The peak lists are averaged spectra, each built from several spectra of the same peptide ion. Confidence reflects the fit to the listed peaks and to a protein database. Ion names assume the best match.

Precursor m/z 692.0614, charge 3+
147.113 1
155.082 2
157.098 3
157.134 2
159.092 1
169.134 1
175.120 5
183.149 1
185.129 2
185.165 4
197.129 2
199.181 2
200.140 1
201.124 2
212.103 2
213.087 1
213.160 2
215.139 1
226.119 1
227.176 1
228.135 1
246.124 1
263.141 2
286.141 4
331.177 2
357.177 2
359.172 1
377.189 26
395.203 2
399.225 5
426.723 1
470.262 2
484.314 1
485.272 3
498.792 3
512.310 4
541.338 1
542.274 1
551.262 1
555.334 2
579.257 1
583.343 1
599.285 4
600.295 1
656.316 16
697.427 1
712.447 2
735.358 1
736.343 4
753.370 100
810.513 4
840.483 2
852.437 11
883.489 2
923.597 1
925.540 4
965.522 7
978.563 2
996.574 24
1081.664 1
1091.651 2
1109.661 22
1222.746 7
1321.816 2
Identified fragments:
753.370 → y7
377.189 → y7^2+
996.574 → b10
1109.661 → b11
656.316 → y6
852.437 → y8
965.522 → y9
1222.746 → b12
175.120 → y1
399.225 → b4
925.540 → b9
286.141 → b3
185.165 → int(LV-28)
736.343 → y7-17
512.310 → b5
810.513 → b8
498.792 → b10^2+
157.098 → b2
155.082 → int(PG)
1091.651 → b11-18
212.103 → int(PGG)
213.160 → int(LV)
157.134 → int(AI-28)
199.181 → int(IL-28)
185.129 → int(AI)
1321.816 → b13
197.129 → int(VP)
978.563 → b10-18
555.334 → b11^2+
357.177 → int(GLDA)
395.203 → y3
484.314 → a5
227.176 → int(IL)
697.427 → b7
1081.664 → a11
359.172 → int(PGGF)
542.274 → y4
426.723 → y8^2+
169.134 → int(VP-28)
579.257 → int(PGGFGY)
Suggested sequence: GVEILKGLDAILVPGGFGYR
Match probability: 99%
Lower-ranked matches: none
PTMs: none | Chemical formula: C97H156N24O26 | Theoretical neutral mass: 2073.1623 Da | Explained intensity: 88% | Cleavages seen: 15 of 19 | Protein match: CTP synthase (pyrG, P0A7E5) | Position in protein: 337-356 | Species: Escherichia coli | Order not fixed by the main ion series: G1-V2, K6-G7, G18-Y19

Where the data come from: Sampled organism(s): Escherichia coli. The data were collected using HCD fragmentation.